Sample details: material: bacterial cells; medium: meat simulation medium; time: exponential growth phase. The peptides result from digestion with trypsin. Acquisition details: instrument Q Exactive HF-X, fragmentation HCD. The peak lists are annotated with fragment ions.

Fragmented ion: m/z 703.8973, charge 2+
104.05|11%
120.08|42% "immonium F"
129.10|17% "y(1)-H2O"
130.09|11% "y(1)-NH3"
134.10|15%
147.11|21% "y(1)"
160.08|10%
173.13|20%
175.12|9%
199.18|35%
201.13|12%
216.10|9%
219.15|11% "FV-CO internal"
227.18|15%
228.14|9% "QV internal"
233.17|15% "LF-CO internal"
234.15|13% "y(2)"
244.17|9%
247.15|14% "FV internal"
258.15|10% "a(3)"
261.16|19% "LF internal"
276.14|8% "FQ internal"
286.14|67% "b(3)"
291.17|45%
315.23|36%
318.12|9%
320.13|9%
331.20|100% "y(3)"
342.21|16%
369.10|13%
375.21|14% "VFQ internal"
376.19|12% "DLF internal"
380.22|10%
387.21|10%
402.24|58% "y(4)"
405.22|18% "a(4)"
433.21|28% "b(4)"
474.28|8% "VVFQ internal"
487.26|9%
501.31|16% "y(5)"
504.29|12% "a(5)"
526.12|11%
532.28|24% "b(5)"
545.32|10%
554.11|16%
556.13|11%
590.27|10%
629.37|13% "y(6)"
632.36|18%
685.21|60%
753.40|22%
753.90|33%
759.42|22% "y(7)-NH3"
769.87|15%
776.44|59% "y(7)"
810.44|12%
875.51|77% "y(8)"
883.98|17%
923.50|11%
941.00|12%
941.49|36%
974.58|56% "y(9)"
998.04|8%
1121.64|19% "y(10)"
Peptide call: GDLFVVFQVAPSK
Estimated confidence: almost certain
PTMs: none | Chemical formula: C67H103N15O18 | Intensity explained: 57% | Cleavages seen: 10 of 12 | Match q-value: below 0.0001 | Neutral mass: 1405.780 Da | Order not fixed by the main ion series: G1-L3